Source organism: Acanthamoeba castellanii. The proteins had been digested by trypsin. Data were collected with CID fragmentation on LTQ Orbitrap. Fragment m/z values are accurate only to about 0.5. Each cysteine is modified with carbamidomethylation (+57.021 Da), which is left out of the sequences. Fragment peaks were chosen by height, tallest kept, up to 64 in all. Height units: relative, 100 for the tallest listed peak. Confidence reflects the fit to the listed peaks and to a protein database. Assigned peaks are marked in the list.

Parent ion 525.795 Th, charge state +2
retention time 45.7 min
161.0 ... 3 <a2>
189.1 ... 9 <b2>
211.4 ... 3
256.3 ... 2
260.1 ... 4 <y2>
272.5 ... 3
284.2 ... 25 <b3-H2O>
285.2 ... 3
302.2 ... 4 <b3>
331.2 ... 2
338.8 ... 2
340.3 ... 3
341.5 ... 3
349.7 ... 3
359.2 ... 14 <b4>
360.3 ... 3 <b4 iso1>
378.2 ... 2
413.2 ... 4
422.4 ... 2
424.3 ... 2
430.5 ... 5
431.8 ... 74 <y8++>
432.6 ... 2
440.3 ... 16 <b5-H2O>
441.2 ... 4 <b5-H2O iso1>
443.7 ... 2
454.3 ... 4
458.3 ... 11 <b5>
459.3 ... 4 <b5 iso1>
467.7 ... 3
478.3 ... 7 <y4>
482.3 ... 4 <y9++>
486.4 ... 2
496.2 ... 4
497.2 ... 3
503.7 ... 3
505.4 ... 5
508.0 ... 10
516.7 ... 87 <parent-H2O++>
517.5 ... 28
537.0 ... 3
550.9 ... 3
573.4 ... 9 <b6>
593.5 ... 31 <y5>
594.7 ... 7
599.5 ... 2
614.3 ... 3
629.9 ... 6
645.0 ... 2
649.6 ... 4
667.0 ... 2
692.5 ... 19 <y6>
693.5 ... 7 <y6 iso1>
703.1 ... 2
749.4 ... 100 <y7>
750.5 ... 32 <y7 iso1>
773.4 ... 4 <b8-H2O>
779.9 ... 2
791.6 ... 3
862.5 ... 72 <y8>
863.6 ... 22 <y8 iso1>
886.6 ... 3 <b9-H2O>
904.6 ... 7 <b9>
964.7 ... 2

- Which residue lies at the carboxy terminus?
  Lysine [K].

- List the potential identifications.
  1. STIGVDFALK | high, 99%